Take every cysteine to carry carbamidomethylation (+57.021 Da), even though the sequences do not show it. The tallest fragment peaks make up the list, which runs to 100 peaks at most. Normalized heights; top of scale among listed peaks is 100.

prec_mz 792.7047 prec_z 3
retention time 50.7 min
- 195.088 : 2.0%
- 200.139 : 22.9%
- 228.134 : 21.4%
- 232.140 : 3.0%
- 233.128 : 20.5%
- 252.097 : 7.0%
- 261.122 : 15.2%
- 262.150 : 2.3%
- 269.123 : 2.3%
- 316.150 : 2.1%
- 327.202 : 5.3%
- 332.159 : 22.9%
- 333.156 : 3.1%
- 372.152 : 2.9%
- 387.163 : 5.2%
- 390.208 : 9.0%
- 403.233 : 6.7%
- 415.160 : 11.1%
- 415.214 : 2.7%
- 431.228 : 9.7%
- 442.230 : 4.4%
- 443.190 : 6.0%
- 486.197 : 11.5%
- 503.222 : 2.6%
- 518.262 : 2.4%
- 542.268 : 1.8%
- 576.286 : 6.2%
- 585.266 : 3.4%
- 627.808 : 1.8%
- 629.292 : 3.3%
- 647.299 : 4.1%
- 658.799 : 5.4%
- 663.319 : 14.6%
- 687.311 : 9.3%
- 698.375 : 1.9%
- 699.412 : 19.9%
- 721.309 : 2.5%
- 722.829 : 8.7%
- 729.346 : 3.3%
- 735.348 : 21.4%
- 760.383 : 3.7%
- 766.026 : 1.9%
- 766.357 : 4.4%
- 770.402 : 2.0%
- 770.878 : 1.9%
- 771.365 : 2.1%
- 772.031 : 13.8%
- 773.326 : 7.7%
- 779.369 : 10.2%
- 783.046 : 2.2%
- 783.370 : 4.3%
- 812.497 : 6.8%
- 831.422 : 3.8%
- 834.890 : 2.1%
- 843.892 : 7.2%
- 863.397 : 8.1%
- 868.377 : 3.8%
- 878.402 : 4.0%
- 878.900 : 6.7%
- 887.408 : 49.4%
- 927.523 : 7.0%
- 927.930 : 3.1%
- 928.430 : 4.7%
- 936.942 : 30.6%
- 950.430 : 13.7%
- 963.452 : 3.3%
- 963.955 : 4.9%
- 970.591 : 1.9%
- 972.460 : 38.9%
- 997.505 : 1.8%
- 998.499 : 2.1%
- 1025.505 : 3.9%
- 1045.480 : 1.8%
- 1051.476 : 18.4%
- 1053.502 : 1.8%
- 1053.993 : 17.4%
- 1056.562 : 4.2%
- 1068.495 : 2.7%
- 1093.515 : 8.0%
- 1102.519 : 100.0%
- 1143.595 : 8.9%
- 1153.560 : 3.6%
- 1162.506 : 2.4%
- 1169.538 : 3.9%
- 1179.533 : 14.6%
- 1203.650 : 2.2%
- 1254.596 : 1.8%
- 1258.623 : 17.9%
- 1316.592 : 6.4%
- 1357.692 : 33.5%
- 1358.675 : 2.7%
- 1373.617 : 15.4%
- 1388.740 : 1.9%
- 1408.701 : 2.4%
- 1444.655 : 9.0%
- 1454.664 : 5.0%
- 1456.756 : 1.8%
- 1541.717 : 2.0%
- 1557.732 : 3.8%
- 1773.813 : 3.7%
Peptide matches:
* [Carbamyl]-QPYAVSELAGHQTSAESWGTGR at M+1: strong
Mods: carbamylation on the N-terminus | Bond coverage: 18 of 21 | Precursor neutral mass: 2375.092 Da (M+1 peak) | Residues the ladder does not order: A15-E16, G19-T20, G21-R22
Peaks accounted for: 232.140 = y2; 390.208 = y4; 576.286 = y5; 663.319 = y6; 332.159 = y6²⁺; 863.397 = y8; 950.430 = y9; 1051.476 = y10; 1179.533 = y11; 1316.592 = y12; 658.799 = y12²⁺; 1373.617 = y13; 687.311 = y13²⁺; 1444.655 = y14; 722.829 = y14²⁺; 1557.732 = y15; 779.369 = y15²⁺; 843.892 = y16²⁺; 1773.813 = y17; 887.408 = y17²⁺; 936.942 = y18²⁺; 972.460 = y19²⁺; 1053.993 = y20²⁺; 1102.519 = y21²⁺; 735.348 = y21³⁺; 269.123 = b2; 503.222 = b4; 1162.506 = y11-NH3; 834.890 = y16-H2O²⁺; 878.402 = y17-H2O²⁺; 878.900 = y17-NH3²⁺; 927.930 = y18-H2O²⁺; 928.430 = y18-NH3²⁺; 963.452 = y19-H2O²⁺; 963.955 = y19-NH3²⁺; 1045.480 = y20-NH3²⁺; 1093.515 = y21-H2O²⁺; 252.097 = b2-NH3; 415.160 = b3-NH3; 486.197 = b4-NH3; 585.266 = b5-NH3; 783.370 = b15-H2O²⁺; 195.088 = internal GH; 233.128 = internal PY-CO; 261.122 = internal PY; 316.150 = internal VSE; 431.228 = internal PYAV; 518.262 = internal PYAVS; 647.299 = internal PYAVSE

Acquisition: Derived from Homo sapiens. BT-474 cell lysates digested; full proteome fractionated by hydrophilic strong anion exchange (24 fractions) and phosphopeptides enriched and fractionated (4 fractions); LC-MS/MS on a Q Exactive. The sample: strain: BT-474; material: cultured breast cancer cells; extract: full proteome, hydrophilic strong anion exchange fractionation; fraction: 12. enzyme=trypsin. The peptide ions were fragmented by HCD.